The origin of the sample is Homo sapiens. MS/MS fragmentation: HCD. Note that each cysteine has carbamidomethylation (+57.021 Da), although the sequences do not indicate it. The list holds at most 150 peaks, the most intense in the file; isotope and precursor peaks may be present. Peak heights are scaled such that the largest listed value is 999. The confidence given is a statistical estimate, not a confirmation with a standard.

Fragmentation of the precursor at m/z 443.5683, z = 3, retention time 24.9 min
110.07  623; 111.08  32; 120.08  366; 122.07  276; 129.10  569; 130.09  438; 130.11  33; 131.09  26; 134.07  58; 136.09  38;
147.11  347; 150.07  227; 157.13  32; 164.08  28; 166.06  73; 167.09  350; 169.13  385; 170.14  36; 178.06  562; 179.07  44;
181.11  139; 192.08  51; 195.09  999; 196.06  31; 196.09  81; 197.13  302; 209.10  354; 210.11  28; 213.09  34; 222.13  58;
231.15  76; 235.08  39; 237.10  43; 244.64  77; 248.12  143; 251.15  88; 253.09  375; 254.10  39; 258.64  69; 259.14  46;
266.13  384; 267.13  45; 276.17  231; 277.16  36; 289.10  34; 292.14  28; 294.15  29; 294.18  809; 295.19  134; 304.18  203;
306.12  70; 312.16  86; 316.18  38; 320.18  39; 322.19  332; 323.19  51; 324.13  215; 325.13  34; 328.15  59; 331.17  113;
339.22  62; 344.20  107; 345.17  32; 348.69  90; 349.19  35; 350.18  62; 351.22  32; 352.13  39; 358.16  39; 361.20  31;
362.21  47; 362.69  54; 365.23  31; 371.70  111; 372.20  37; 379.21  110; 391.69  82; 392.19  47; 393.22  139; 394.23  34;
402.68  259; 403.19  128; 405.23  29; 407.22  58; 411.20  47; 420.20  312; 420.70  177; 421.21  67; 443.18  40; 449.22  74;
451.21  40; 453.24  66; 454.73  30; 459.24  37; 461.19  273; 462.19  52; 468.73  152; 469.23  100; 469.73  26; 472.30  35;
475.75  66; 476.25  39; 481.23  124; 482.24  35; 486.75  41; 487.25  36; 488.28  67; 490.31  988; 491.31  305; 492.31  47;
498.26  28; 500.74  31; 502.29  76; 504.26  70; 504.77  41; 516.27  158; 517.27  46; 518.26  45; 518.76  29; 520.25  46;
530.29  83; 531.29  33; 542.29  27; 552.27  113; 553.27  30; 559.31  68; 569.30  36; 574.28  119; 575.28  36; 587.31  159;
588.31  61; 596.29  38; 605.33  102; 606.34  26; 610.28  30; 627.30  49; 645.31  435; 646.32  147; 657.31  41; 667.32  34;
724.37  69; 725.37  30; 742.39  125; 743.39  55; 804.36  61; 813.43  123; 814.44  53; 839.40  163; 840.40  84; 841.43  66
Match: GHALHAHDPVFK
Match probability: 99%
Other contenders: none found
PTMs: none
Elemental formula: C61H89N19O15
Explained intensity: 67%
From protein: Phytanoyl-CoA dioxygenase domain-containing protein 1 (PHYHD1, Q5SRE7)
Taxon: Homo sapiens
Neutral mass: 1327.683 Da
Stretches of unproven order: G1-H2
Interpreted peaks:
- imm H, 110.07
- imm H 13C, 111.08
- imm F, 120.08
- y1-H2O, 129.10
- y1-NH3, 130.09
- y1-H2O 13C, 130.11
- y1-NH3 13C, 131.09
- y1, 147.11
- a2, 167.09
- internal-HA-CO, 181.11
- b2, 195.09
- b2 13C, 196.09
- y3++, 197.13
- internal-HA, 209.10
- internal-HA 13C, 210.11
- internal-DP, 213.09
- b3-H2O, 248.12
- internal-LH, 251.15
- internal-HD, 253.09
- internal-HD 13C, 254.10
- b5++, 258.64
- b5++ 13C, 259.14
- b3, 266.13
- b3 13C, 267.13
- y2-H2O, 276.17
- y2-NH3, 277.16
- y2, 294.18
- y2 13C, 295.19
- internal-DPV, 312.16
- internal-HAL, 322.19
- internal-HAL 13C, 323.19
- internal-AHD, 324.13
- internal-AHD 13C, 325.13
- b4-H2O, 361.20
- b7++, 362.69
- y6++, 371.70
- y6++ 13C, 372.20
- b4, 379.21
- y7++, 407.22
- b8-H2O++, 411.20
- b8++, 420.20
- b8++ 13C, 420.70
- internal-HDPV, 449.22
- internal-HAHD, 461.19
- internal-HAHD 13C, 462.19
- b9++, 468.73
- b9++ 13C, 469.23
- b9++ 13C2, 469.73
- y8++, 475.75
- y8++ 13C, 476.25
- a5, 488.28
- y4, 490.31
- y4 13C, 491.31
- y4 13C2, 492.31
- b5-H2O, 498.26
- b5, 516.27
- b5 13C, 517.27
- b10++, 518.26
- b10++ 13C, 518.76
- a6, 559.31
- b6-H2O, 569.30
- b6, 587.31
- b6 13C, 588.31
- y5, 605.33
- y5 13C, 606.34
- b7, 724.37
- b7 13C, 725.37
- y6, 742.39
- y6 13C, 743.39
- y7, 813.43
- y7 13C, 814.44
- b8, 839.40
- b8 13C, 840.40